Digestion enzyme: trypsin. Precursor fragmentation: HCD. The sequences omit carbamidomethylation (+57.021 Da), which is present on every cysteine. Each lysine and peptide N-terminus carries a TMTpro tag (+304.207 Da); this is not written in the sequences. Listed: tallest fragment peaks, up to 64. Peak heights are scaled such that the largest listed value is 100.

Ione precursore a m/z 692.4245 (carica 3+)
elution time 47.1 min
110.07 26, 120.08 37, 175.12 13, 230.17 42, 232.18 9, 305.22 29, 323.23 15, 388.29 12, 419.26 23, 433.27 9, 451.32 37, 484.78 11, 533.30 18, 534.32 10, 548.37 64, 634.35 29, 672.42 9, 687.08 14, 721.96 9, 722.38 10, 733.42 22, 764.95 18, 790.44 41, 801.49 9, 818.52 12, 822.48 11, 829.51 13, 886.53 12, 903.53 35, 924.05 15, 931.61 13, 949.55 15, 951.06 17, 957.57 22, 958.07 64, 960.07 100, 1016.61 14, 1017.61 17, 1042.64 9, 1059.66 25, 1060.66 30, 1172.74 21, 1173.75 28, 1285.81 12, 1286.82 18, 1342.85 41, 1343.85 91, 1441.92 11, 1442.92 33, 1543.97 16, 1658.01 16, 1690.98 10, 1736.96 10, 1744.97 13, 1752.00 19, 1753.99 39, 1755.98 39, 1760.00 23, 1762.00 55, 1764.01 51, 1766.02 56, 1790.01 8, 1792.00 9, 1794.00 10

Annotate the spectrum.
m/z 305.22: intact tag
m/z 419.26: b(1)
m/z 451.32: y(1)
m/z 533.30: b(2)
m/z 548.37: y(2)
m/z 634.35: b(3)
m/z 733.42: b(4)
m/z 790.44: b(5)
m/z 801.49: y(4)-NH3
m/z 818.52: y(4)
m/z 903.53: b(6)
m/z 931.61: y(5)
m/z 1016.61: b(7)
m/z 1017.61: b(7) iso1
m/z 1042.64: y(6)-NH3
m/z 1059.66: y(6)
m/z 1060.66: y(6) iso1
m/z 1172.74: y(7)
m/z 1173.75: y(7) iso1
m/z 1342.85: y(9)
m/z 1441.92: y(10)

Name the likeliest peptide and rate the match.
NNTVGLIQLNRPK (prob. 99%)